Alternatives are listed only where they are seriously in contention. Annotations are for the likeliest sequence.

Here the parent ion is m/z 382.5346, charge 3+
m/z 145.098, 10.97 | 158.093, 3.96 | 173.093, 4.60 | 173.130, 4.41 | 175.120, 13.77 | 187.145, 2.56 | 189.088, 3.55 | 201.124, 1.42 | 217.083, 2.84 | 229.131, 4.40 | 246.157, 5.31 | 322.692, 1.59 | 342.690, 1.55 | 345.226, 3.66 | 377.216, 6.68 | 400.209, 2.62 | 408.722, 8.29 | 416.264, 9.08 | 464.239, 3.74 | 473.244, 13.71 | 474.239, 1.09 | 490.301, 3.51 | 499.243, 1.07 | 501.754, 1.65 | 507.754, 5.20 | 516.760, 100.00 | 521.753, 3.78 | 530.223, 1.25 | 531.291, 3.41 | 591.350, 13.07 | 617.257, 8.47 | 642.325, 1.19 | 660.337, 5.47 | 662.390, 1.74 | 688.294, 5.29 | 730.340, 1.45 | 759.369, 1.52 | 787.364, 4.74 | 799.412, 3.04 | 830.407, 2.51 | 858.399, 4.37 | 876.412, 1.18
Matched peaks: 175.120 = y1 | 246.157 = y2 | 345.226 = y3 | 416.264 = y4 | 531.291 = y5 | 660.337 = y6 | 408.722 = y7++ | 473.244 = y8++ | 516.760 = y9++ | 201.124 = b2 | 730.340 = b6 | 158.093 = y1-NH3 | 229.131 = y2-NH3 | 642.325 = y6-H2O | 799.412 = y7-NH3 | 400.209 = y7-NH3++ | 464.239 = y8-H2O++ | 507.754 = y9-H2O++ | 173.130 = a2 | 189.088 = SE-CO internal | 217.083 = SE internal | 530.223 = ERED internal
Proposed sequence: LSEREDAVAR
Posterior probability: 99%
Explained intensity: 71%; Bond coverage: 9 of 9; Protein match: Large ribosomal subunit protein uL22 (LOC113503318, A0A7E5WJV7); Organism: Trichoplusia ni; Termini: one end was not made by the enzyme; Order taken from the database: none

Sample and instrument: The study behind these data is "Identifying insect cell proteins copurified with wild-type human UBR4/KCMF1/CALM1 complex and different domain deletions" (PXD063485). organism=Trichoplusia ni. Recorded for this sample: strain: High Five cells; material: purified recombinant human UBR4/KCMF1/CALM1 complex with copurified insect proteins; extract: HisTrap affinity and size-exclusion purification. Cleaved with trypsin. Fragmentation by HCD; spectra measured on Orbitrap Exploris 480.